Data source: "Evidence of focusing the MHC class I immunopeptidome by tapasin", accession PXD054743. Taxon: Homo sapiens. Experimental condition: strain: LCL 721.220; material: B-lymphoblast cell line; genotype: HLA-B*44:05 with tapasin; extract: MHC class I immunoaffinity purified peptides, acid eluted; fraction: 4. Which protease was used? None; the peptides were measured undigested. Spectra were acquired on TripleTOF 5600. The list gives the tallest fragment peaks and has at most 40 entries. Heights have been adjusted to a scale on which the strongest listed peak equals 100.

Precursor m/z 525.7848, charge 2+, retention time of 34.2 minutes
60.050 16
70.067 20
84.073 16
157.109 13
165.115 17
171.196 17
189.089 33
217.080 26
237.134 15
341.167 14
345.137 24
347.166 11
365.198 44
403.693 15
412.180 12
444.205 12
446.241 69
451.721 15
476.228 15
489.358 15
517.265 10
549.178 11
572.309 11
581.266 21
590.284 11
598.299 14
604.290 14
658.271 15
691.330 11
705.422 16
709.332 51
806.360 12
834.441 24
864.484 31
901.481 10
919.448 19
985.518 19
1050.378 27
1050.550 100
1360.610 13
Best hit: SEQVHQPLL 99%
Mods: none
Calculated monoisotopic mass: 1049.5506 Da
Share of listed intensity explained: 42%
Bond coverage: 7 of 8
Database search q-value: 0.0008
From protein: Thyroid transcription factor 1-associated protein 26 (CCDC59, Q9P031)
Observed mass: 1049.555 Da
Fragment assignments:
60.050 16 ?
70.067 20 immonium P
84.073 16 ?
157.109 13 ?
165.115 17 ?
171.196 17 ?
189.089 33 a2
217.080 26 b2
237.134 15 ?
341.167 14 ?
345.137 24 b3
347.166 11 ?
365.198 44 ?
403.693 15 b7^2
412.180 12 ?
444.205 12 b4
446.241 69 ?
451.721 15 b8-NH3^2
476.228 15 ?
489.358 15 ?
517.265 10 prec-NH3^2
549.178 11 ?
572.309 11 ?
581.266 21 b5
590.284 11 ?
598.299 14 ?
604.290 14 ?
658.271 15 ?
691.330 11 ?
705.422 16 ?
709.332 51 b6
806.360 12 b7
834.441 24 ?
864.484 31 ?
901.481 10 ?
919.448 19 b8
985.518 19 ?
1050.378 27 ?
1050.550 100 prec
1360.610 13 ?